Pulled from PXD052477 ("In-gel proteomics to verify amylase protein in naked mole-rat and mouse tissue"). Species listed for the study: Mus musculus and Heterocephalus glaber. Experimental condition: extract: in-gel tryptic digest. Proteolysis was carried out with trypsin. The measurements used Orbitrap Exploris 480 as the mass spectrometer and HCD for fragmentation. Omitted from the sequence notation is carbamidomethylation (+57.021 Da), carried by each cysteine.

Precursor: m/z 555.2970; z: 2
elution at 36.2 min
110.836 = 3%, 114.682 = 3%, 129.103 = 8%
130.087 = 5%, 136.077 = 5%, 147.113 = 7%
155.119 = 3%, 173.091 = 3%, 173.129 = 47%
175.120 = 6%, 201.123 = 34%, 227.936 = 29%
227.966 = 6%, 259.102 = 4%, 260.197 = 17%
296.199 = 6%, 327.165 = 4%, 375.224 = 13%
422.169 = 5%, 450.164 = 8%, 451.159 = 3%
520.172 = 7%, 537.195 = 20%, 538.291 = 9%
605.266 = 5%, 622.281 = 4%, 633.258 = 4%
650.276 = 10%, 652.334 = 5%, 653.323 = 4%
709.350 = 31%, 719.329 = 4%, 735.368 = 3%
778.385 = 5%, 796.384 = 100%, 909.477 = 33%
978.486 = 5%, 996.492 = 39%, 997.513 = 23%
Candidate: LSISGNYDLK, probability 99%
Elemental formula: C49H80N12O17 | Mass error: +2.7 ppm | Bond coverage: 9 of 9 | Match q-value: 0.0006 | From protein: Alpha-1-antiproteinase S (LOC101717359, G5B496) | Species: Heterocephalus glaber | Precursor neutral mass: 1108.579 Da | Stretches of unproven order: none
What each peak is: 129.10: y1-H2O; 130.09: y1-NH3; 136.08: imm(Y); 147.11: y1; 173.13: a2; 201.12: b2; 259.10: internal SGN; 260.20: y2; 296.20: b3-H2O; 375.22: y3; 422.17: internal SGNY; 450.16: internal GNYD; 538.29: y4; 652.33: y5; 709.35: y6; 735.37: b7; 778.39: y7-H2O; 796.38: y7; 909.48: y8; 978.49: y9-H2O; 996.49: y9